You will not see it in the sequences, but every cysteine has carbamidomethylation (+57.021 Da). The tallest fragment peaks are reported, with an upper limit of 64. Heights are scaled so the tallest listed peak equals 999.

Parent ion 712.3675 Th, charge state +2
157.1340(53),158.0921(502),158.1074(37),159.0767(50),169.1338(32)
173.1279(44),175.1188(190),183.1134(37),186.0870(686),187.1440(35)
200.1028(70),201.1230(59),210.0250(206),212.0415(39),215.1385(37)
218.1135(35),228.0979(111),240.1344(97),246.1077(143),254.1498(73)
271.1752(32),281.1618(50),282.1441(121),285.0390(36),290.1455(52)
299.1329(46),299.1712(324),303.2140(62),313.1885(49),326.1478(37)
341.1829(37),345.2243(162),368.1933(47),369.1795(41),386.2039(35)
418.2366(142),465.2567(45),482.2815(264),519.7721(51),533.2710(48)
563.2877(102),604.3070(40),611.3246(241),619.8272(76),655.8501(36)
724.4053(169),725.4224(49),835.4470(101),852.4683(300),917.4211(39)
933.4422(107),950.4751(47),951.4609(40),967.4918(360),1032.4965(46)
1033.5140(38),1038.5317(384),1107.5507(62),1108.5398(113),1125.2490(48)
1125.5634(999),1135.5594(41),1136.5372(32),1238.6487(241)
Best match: NALSADQIEHGIR
Est. probability: 0.99
Other contenders: none
Formula: C59H98N20O21; Monoisotopic mass: 1422.7215 Da; Error: -0.8 ppm; Share of listed intensity explained: 75%; Bond coverage: 11 of 12; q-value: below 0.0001; Protein match: Transcriptional regulator, RpiR family (yebK, Q1LPJ6); Position in protein: 109-121; Organism: Cupriavidus metallidurans; Neutral mass: 1422.720 Da; Order not shown by the fragments: N1-A2
Annotation: a2 158.0921, SA internal 159.0767, LS-CO internal 173.1279, y1 175.1188, LS-H2O internal 183.1134, b2 186.0870, LS internal 201.1230, a3 271.1752, b3-H2O 281.1618, b3-NH3 282.1441, b3 299.1712, y3 345.2243, b4-H2O 368.1933, b4-NH3 369.1795, b4 386.2039, y4-NH3 465.2567, y4 482.2815, y9 2+ 519.7721, y10 2+ 563.2877, y5 611.3246, y11 2+ 619.8272, y6 724.4053, y7-NH3 835.4470, y7 852.4683, y8-NH3 950.4751, y8 967.4918, y9 1038.5317, y10-H2O 1107.5507, y10-NH3 1108.5398, y10 1125.5634, b11 1136.5372, y11 1238.6487

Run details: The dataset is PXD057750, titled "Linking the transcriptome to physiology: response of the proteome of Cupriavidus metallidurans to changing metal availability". Taxon: Cupriavidus metallidurans CH34. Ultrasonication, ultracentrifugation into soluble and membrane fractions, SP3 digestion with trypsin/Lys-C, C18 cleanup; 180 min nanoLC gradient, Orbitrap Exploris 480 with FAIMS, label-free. Experimental condition: medium: Tris-buffered mineral salt medium with sodium gluconate. Digestion protease: trypsin. Setup: Orbitrap Exploris 480, HCD.